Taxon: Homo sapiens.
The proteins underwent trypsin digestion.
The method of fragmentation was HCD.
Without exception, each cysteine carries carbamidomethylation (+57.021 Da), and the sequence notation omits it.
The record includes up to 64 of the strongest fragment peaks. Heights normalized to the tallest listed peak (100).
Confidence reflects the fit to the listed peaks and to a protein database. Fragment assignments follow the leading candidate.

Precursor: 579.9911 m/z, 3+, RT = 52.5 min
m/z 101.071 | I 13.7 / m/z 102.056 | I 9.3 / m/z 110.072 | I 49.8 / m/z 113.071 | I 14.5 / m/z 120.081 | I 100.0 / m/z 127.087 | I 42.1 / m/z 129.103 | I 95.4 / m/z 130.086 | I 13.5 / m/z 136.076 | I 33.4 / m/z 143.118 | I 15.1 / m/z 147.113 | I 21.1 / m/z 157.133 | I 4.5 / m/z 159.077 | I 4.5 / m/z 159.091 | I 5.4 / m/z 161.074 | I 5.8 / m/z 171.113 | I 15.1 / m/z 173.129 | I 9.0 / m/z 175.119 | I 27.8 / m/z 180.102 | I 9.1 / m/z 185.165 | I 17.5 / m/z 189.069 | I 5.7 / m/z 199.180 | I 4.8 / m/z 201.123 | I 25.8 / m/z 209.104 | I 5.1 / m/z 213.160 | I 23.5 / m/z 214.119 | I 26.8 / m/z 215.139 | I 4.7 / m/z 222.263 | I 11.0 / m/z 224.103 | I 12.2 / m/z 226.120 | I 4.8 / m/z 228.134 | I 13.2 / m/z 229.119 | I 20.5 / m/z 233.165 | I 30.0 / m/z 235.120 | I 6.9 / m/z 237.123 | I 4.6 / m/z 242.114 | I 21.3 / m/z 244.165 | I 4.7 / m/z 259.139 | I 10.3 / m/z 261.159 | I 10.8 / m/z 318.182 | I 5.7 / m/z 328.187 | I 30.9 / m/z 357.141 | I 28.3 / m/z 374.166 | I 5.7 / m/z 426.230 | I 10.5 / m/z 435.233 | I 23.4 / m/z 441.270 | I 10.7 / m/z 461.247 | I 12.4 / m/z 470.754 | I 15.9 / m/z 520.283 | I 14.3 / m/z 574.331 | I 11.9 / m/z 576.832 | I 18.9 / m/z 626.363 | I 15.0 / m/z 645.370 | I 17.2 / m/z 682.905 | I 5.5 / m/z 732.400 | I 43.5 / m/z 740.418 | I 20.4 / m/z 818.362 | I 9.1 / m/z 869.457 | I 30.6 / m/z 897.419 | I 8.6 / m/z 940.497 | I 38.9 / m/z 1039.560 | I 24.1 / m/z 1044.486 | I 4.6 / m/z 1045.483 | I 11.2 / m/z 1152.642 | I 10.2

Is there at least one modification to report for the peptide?
Yes, the peptide bears carbamylation on the N-terminus.

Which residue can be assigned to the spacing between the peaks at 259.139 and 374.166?
The separation is 115.027, consistent with aspartate (D) at residue mass 115.027.

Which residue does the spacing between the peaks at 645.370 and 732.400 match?
Peak-to-peak difference 87.030; matches serine (S), residue mass 87.032.

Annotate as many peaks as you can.
175.119 (y1 +R), 461.247 (y4 +GTQ), 574.331 (y5 +L), 645.370 (y6 +A), 732.400 (y7 +S), 869.457 (y8 +H), 435.233 (y8²⁺), 940.497 (y9 +A), 470.754 (y9²⁺), 1039.560 (y10 +V), 520.283 (y10²⁺), 1152.642 (y11 +L), 576.832 (y11²⁺), 626.363 (y12²⁺ +V), 682.905 (y13²⁺ +I), 740.418 (y14²⁺ +D), 259.139 (b2 +[+43.0058]-SK), 374.166 (b3 +D), 426.230 (y8-H2O²⁺), 242.114 (b2-NH3), 357.141 (b3-NH3), 235.120 (b4-H2O²⁺), 328.187 (int(DIV)), 441.270 (int(DIVL)), 101.071 (Q immonium), 110.072 (H immonium)

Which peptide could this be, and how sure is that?
[+43.0058]-SKDIVLVAHSALGTQR [probable, 90%] / SK[+43.0058]DIVLVAHSALGTQR [outside chance, 5%]
Localization is not certain.

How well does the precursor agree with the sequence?
Theoretical m/z = 579.9917, thus error = -1.1 ppm.

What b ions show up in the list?
b2 and b3.